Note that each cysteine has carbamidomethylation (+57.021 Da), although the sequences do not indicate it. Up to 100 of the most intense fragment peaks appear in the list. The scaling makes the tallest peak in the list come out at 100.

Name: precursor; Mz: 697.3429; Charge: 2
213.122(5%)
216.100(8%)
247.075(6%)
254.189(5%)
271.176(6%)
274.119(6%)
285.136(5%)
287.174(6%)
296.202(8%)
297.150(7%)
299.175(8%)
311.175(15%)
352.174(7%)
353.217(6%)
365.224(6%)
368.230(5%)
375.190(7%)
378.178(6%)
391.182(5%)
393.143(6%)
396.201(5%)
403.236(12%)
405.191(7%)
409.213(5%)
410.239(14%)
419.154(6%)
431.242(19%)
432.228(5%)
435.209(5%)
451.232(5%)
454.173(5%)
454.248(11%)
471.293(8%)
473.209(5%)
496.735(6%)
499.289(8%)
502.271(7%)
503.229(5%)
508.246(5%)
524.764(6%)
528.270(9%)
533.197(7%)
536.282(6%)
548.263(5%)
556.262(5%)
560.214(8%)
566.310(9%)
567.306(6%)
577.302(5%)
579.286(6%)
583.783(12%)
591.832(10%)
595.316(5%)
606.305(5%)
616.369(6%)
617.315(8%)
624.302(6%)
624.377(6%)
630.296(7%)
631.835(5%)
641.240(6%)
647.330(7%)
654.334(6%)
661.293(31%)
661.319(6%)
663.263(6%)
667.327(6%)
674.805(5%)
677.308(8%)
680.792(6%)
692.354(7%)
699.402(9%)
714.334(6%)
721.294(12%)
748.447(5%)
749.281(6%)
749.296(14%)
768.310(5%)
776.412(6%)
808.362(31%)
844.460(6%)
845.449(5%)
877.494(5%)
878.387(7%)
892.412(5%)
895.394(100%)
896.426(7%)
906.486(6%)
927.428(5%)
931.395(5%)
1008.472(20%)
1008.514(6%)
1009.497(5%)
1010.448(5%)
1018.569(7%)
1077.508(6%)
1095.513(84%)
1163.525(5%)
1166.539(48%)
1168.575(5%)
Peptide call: GAVASISFDDFHK
Posterior probability: 99%
Runners-up: none
PTMs: none
Formula: C63H92N16O20
Theoretical neutral mass: 1392.6674 Da
Mass error: +2.8 ppm
Explained intensity: 42%
Bond coverage: 7 of 12
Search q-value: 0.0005
Precursor neutral mass: 1392.671 Da
What each peak is:
* 271.176 = a(4)
* 285.136 = int(FH)
* 299.175 = b(4)
* 431.242 = y(3)
* 471.293 = a(6)
* 499.289 = b(6)
* 548.263 = y(9) 2+
* 583.783 = y(10) 2+
* 624.302 = y(11)-H2O 2+
* 661.293 = y(5)
* 808.362 = y(6)
* 895.394 = y(7)
* 1008.472 = y(8)
* 1077.508 = y(9)-H2O
* 1095.513 = y(9)
* 1166.539 = y(10)

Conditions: Material from Adineta vaga was analysed. Sample conditions: material: whole animal soluble protein extract. Peptides were produced with trypsin as the protease. Instrument: timsTOF Pro.